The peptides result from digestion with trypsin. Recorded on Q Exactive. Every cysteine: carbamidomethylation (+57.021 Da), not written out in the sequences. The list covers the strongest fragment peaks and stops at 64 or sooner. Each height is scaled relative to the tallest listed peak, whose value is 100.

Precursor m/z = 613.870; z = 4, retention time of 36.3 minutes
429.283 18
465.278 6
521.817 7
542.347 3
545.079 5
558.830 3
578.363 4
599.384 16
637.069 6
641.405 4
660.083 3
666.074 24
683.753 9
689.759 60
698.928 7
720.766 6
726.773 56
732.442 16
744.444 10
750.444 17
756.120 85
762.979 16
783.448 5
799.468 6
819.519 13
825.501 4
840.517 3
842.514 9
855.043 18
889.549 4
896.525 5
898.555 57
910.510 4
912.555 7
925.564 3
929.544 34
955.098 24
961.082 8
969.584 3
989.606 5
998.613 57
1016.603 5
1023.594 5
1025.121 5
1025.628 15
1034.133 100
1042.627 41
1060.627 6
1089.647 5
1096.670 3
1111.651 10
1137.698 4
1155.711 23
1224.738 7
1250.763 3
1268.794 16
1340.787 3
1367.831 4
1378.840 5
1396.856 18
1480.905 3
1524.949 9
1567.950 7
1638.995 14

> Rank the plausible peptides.
SVAQASLSALKQLIISDKGLPGKK
Assignment confidence: 0.99
Other candidates: n/a

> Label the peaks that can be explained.
y20++	1034.13
y22+++	756.12
y20+++	689.76
y19++	998.61
y17++	898.56
y10	1042.63
y9	929.54
y18++	955.10
y19+++	666.07
y11	1155.71
y16++	855.04
y4	429.28
y13	1396.86
y14++	762.98
y6	599.38
y21+++	732.44
y12	1268.79
y20-NH3++	1025.63
y15++	819.52
y8	842.51
y14	1524.95
y10++	521.82
y13++	698.93
y9++	465.28
y18+++	637.07
y20-H2O++	1025.12
y19-H2O++	989.61
y13-H2O	1378.84
y17-H2O++	889.55
b10-H2O	910.51
y11-H2O	1137.70
y11++	578.36